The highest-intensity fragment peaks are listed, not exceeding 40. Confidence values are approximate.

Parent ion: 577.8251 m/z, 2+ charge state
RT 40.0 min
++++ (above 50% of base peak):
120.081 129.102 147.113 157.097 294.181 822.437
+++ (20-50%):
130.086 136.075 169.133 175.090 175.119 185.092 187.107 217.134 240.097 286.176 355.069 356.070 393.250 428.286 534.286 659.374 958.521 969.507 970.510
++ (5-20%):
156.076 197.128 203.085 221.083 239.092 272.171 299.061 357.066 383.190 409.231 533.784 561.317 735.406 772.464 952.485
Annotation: 175.119: y1 +R, 272.171: y2 +P, 409.231: y3 +H, 659.374: y5 +HI, 772.464: y6 +I, 958.521: y8 +AD, 197.128: b2 +PV, 383.190: b4 +AD, 169.133: a2
Proposed peptides: {"PVADIHIHPR": "99%"}
Modified residues: none; Molecular formula: C52H83N17O13; Theoretical neutral mass: 1153.6356 Da; Explained intensity: 16%; Backbone bonds with an ion: 6 of 9; Source protein: trypsin (cfi, A0A8C4H1E1); Protein positions: 478-487; Measured neutral mass: 1153.636 Da; Order not shown by the fragments: P1-V2, A3-D4, H6-I7

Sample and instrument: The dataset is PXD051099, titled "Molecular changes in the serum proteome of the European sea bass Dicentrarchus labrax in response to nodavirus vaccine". Species of origin: Dicentrarchus labrax. The study characterises the serum proteome of European sea bass by shotgun proteomics and compares serum from fish vaccinated against red-spotted grouper nervous necrosis nodavirus (RGNNV) with serum from unvaccinated fish. Sample details: material: blood serum. Proteolytic enzyme: trypsin. The instrument was Orbitrap Exploris 480.